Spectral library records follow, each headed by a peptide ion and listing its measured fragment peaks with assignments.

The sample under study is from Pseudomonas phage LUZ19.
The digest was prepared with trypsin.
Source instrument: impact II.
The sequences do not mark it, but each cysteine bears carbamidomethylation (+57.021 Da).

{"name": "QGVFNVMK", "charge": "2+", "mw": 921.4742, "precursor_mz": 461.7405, "peakList": [[158.088, 2, "a2"], [168.072, 6], [169.057, 4, "b2-NH3"], [175.116, 3], [183.108, 4], [186.083, 6, "b2"], [186.120, 5], [197.123, 2], [201.083, 2], [201.119, 7], [203.118, 3], [207.106, 2], [214.115, 10], [217.093, 3], [219.145, 4], [229.115, 3], [234.120, 2], [240.130, 17], [245.087, 3], [246.136, 5, "y4++"], [246.152, 7], [257.156, 3, "a3"], [260.138, 8], [262.114, 44], [264.625, 3], [267.141, 7, "b3-H2O"], [268.125, 10, "b3-NH3"], [278.148, 69, "y2"], [285.152, 7, "b3"], [288.136, 2], [291.152, 2], [304.158, 3], [311.156, 2, "y5-NH3++"], [314.164, 3], [316.161, 7], [319.166, 2], [319.668, 6, "y5++"], [320.132, 5], [329.648, 4], [331.152, 3], [333.187, 3], [337.147, 5], [345.155, 6, "internal NVM"], [353.170, 3], [359.235, 14], [360.161, 9], [361.183, 41, "internal VFN"], [369.197, 3, "y6++"], [371.186, 3], [377.217, 28, "y3"], [387.201, 13], [399.199, 3], [414.210, 10, "b4-H2O"], [414.702, 2], [415.198, 13, "b4-NH3"], [418.204, 6, "internal GVFN"], [421.200, 2], [426.230, 2], [429.220, 2], [432.226, 3, "b4"], [432.256, 2], [441.683, 2], [442.275, 5], [452.736, 63, "prec-H2O++"], [456.215, 4], [457.246, 2], [470.268, 13], [472.152, 2], [472.251, 3], [474.235, 15, "y4-NH3"], [484.216, 8], [484.320, 3], [488.278, 19], [491.261, 58, "y4"], [498.264, 3], [500.250, 10], [502.231, 6], [517.275, 3], [518.269, 5, "a5"], [521.231, 4], [528.252, 95, "b5-H2O"], [531.308, 3], [546.268, 3, "b5"], [581.297, 3], [583.289, 3], [589.326, 4], [599.327, 27], [621.304, 9, "y5-NH3"], [627.316, 61, "b6-H2O"], [638.329, 100, "y5"], [649.300, 7], [656.329, 2], [658.289, 3], [673.355, 2], [730.363, 2], [737.397, 14, "y6"], [758.232, 2], [758.362, 9, "b7-H2O"], [776.385, 3, "b7"], [794.419, 17, "y7"]]}
Confidence: firm, 99%

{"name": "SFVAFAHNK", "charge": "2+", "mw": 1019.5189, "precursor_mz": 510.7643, "peakList": [[152.053, 14], [169.130, 5], [197.124, 5], [207.109, 100, "a2"], [209.098, 6], [216.083, 7], [219.145, 5], [232.078, 13], [234.139, 5], [235.103, 50, "b2"], [252.105, 7], [261.153, 15, "y2"], [269.139, 6], [288.198, 6], [289.154, 6], [297.131, 5], [308.661, 4, "y5++"], [311.149, 9], [312.107, 11], [318.180, 5, "internal FVA"], [323.141, 5, "internal AHN"], [324.122, 5], [330.057, 13], [334.172, 19, "b3"], [341.146, 5], [343.124, 4], [344.181, 5, "y6++"], [348.067, 6], [351.138, 4], [356.116, 5], [356.173, 8], [359.235, 4], [368.172, 4], [379.198, 4], [381.185, 12, "y3-NH3"], [382.969, 9], [389.127, 8], [389.230, 4], [391.971, 27], [393.715, 6, "y7++"], [398.210, 48, "y3"], [399.712, 7], [404.709, 5], [405.033, 5], [408.216, 22], [409.980, 9], [416.177, 4], [427.205, 17, "internal AFAH"], [434.208, 5], [436.175, 4], [440.941, 4], [445.043, 5], [452.219, 6, "y4-NH3"], [455.191, 8], [462.994, 10], [469.248, 22, "y4"], [471.211, 5], [471.997, 24], [473.204, 6], [475.238, 8], [484.202, 4], [496.232, 5], [498.280, 8], [502.215, 6], [504.273, 20], [513.270, 9], [515.247, 7], [517.222, 5], [526.268, 7], [542.237, 6], [545.219, 5], [552.241, 6], [559.264, 5], [560.974, 6], [570.251, 4], [576.298, 6], [582.293, 7], [598.282, 13], [601.297, 7], [612.304, 4], [616.315, 42, "y5"], [619.301, 47], [630.305, 12], [638.300, 6], [640.311, 10], [651.306, 5], [658.322, 4], [669.339, 4], [670.326, 10, "y6-NH3"], [687.356, 77, "y6"], [701.383, 8], [718.370, 23], [725.326, 6], [729.379, 17], [769.398, 6, "y7-NH3"], [786.422, 51, "y7"], [797.414, 7], [815.424, 36], [839.379, 7], [926.409, 11]]}
Confidence: firm, 99%

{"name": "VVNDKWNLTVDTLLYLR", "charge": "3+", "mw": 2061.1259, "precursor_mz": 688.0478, "peakList": [[171.145, 18, "a2"], [173.125, 2], [199.140, 16, "b2"], [274.184, 3], [288.199, 11, "y2"], [298.135, 2, "internal TVD-H2O"], [313.187, 3, "b3"], [316.150, 6, "internal TVD"], [330.162, 2, "internal DTL"], [358.171, 2, "internal NDK"], [389.743, 3, "y6++"], [417.193, 2, "internal TVDT"], [428.211, 3, "b4"], [428.717, 9, "b7++"], [438.250, 2, "y7-H2O++"], [451.262, 40, "y3"], [462.745, 3], [471.260, 7], [476.745, 6, "b8-NH3++"], [478.737, 2], [485.255, 13, "b8++"], [487.786, 6, "y8-H2O++"], [490.260, 6], [496.792, 5, "y8++"], [512.228, 2], [512.777, 2], [513.269, 6], [518.264, 6], [521.782, 8], [526.775, 40, "b9-H2O++"], [535.782, 25, "b9++"], [543.245, 4], [543.754, 3], [556.300, 2, "b5"], [562.310, 4], [564.347, 68, "y4"], [567.795, 3], [576.310, 14, "b10-H2O++"], [577.811, 3], [585.314, 7, "b10++"], [603.342, 7], [603.852, 3, "y10++"], [634.319, 5, "b11-NH3++"], [642.828, 17, "b11++"], [658.287, 4], [671.346, 3], [675.838, 3], [677.432, 31, "y5"], [682.044, 22, "prec-H2O+++"], [684.344, 20, "b12-H2O++"], [691.393, 3], [693.352, 24, "b12++"], [726.370, 2], [727.378, 2], [731.398, 6], [731.403, 5], [735.890, 2], [740.392, 4], [740.893, 7, "b13-H2O++"], [741.360, 3], [742.381, 9, "b6"], [749.889, 3, "b13++"], [754.344, 3], [757.375, 2], [772.372, 6], [778.480, 32, "y6"], [802.440, 4], [806.436, 3, "b14++"], [817.962, 3, "y13++"], [838.396, 3], [845.415, 3], [854.407, 6], [856.427, 14, "b7"], [858.410, 3], [858.862, 3], [872.420, 10], [875.486, 9, "y14++"], [875.492, 8, "y7-H2O"], [885.457, 3], [893.507, 100, "y7"], [915.418, 2], [923.493, 3, "y15-H2O++"], [923.988, 16, "y15-NH3++"], [932.503, 12, "y15++"], [932.995, 61], [936.450, 3], [952.483, 5, "b8-NH3"], [969.503, 23, "b8"], [973.003, 3], [974.565, 4, "y8-H2O"], [982.026, 12, "y16++"], [992.577, 48, "y8"], [1052.543, 12, "b9-H2O"], [1070.556, 16, "b9"], [1075.592, 2, "y9-H2O"], [1086.501, 7], [1093.627, 21, "y9"], [1169.621, 3, "b10"], [1206.697, 2, "y10"], [1367.682, 2, "b12-H2O"]]}
Confidence: firm, 99%

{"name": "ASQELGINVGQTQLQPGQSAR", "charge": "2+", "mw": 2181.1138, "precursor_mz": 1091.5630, "peakList": [[175.113, 3], [216.093, 4], [230.110, 2], [241.078, 2], [246.151, 3], [258.104, 10], [269.122, 8, "b3-H2O"], [282.134, 4], [285.152, 5, "internal GIN"], [287.131, 8, "b3"], [300.153, 3, "internal ELG"], [306.156, 2], [326.166, 2], [328.116, 2], [333.185, 9, "y3"], [337.185, 2], [343.193, 2], [345.137, 9, "internal SQE"], [353.178, 3, "internal QEL-H2O"], [354.161, 4], [355.120, 2], [355.195, 2], [367.229, 3], [369.173, 2], [371.154, 2], [371.190, 7, "internal QEL"], [373.133, 2], [381.139, 3], [383.189, 2], [384.220, 4, "internal GINV"], [388.180, 4, "a4"], [395.223, 3], [398.165, 3, "b4-H2O"], [398.236, 3, "internal LGIN"], [399.150, 2, "b4-NH3"], [399.195, 2, "internal NVGQ"], [411.184, 4], [411.215, 2], [413.205, 3], [413.241, 2, "internal ELGI"], [416.175, 22, "b4"], [423.194, 2], [428.210, 3, "internal QELG"], [440.210, 7], [456.236, 2], [458.226, 6, "internal SQEL"], [461.245, 3, "y4"], [466.221, 2], [473.196, 3], [480.205, 2], [482.222, 3], [484.236, 7], [493.235, 3], [497.306, 3], [501.263, 6, "a5"], [509.267, 2], [511.242, 6], [515.243, 3], [518.265, 4, "y5"], [524.267, 2], [527.273, 2], [529.261, 6, "b5"], [541.256, 3], [550.244, 3], [555.286, 3], [558.288, 2, "a6"], [568.264, 9], [583.306, 2], [586.282, 10, "b6"], [597.317, 2], [598.292, 12, "y6-NH3"], [615.318, 100, "y6"], [628.322, 2], [637.325, 2], [638.320, 4], [639.308, 2], [654.339, 4], [671.365, 3], [682.346, 2, "b7-NH3"], [699.364, 5, "b7"], [708.337, 2], [724.352, 3], [726.354, 5, "y7-NH3"], [737.382, 2], [741.391, 2], [743.376, 18, "y7"], [795.391, 4, "b8-H2O"], [813.410, 3, "b8"], [856.461, 11, "y8"], [912.475, 5, "b9"], [984.521, 8, "y9"], [1085.567, 11, "y10"], [1213.627, 5, "y11"], [1253.618, 3, "y12-NH3"], [1270.650, 31, "y12"], [1369.718, 8, "y13"], [1483.759, 17, "y14"], [1596.842, 3, "y15"], [1653.870, 9, "y16"], [1766.911, 2]]}
Confidence: firm, 99%